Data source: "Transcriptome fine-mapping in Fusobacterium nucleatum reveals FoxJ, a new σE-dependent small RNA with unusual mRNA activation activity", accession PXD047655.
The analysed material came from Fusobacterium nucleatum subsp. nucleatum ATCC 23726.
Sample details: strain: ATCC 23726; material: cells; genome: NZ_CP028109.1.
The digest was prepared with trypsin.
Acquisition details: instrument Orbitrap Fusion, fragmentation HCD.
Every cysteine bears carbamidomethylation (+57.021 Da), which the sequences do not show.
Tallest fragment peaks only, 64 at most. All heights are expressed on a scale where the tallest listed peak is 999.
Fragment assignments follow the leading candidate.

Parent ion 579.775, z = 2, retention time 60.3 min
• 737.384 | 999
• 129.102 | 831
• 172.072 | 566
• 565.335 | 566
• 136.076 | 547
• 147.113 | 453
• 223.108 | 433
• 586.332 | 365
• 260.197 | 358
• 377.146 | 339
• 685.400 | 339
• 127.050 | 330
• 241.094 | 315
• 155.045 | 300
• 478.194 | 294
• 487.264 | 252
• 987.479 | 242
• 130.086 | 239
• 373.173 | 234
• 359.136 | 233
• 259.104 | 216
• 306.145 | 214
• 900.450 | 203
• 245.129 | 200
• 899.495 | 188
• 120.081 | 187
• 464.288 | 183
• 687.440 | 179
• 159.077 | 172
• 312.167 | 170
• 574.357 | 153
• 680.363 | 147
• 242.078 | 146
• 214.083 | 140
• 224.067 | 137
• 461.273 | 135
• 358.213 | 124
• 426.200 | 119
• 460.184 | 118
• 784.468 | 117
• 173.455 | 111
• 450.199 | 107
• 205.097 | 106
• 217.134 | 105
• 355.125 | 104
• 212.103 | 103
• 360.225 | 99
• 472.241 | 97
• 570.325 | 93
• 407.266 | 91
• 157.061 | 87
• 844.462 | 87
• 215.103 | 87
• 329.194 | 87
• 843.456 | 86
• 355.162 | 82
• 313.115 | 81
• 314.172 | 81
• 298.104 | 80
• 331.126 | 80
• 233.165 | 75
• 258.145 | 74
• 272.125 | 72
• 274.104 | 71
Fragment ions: {"y1": 147.113, "y2": 260.197, "y3": 407.266, "y4": 464.288, "y5": 565.335, "y6": 680.363, "y7": 737.384, "y8": 900.450, "y9": 987.479, "b2": 172.072, "b3": 259.104, "y1-H2O": 129.102, "y1-NH3": 130.086, "b2-NH3": 155.045, "b3-H2O": 241.094, "b3-NH3": 242.078, "internal GF": 205.097, "internal GDT": 274.104, "internal TGF": 306.145, "internal GDTG": 331.126, "imm F": 120.081, "imm Y": 136.076}
Proposed sequence: GNSYGDTGFIK (99%)
Modified residues: none; Monoisotopic mass: 1157.5353 Da; Share of listed intensity explained: 52%; Bonds covered: 9 of 10; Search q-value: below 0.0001; Protein: YARHG domain-containing protein (HMPREF0397_1238, D5RDF3); Residues: 315-325; Organism: Fusobacterium nucleatum
Apparently also in the isolation window: TGVDVVVGTPGR (2+, m/z 578.82): b2 159.077, b3 258.145, y3 329.194, b4 373.173, b5 472.241, y5 487.264, y6 586.332, y7 685.400, y8 784.468, y9 899.495